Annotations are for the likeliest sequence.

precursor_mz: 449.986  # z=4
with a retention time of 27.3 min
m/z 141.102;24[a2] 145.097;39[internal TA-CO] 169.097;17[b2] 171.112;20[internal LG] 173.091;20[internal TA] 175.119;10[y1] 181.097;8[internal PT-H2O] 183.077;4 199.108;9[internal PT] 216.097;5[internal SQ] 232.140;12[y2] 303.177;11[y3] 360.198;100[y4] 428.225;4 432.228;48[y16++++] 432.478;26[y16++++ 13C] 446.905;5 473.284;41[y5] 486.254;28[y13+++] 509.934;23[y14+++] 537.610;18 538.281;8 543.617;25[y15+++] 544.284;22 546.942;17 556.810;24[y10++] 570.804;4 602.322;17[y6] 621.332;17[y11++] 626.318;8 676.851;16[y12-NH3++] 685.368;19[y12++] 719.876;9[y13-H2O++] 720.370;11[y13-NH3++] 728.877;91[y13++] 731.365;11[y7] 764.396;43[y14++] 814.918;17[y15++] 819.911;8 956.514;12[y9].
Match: APTASQERPKEELGAGR - 99%
Calculated monoisotopic mass: 1795.9177 Da | Bonds covered: 15 of 16 | Species: Homo sapiens | Neutral mass: 1795.915 Da

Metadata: The specimen is from Homo sapiens. For digestion, trypsin was used. Precursors were fragmented using HCD.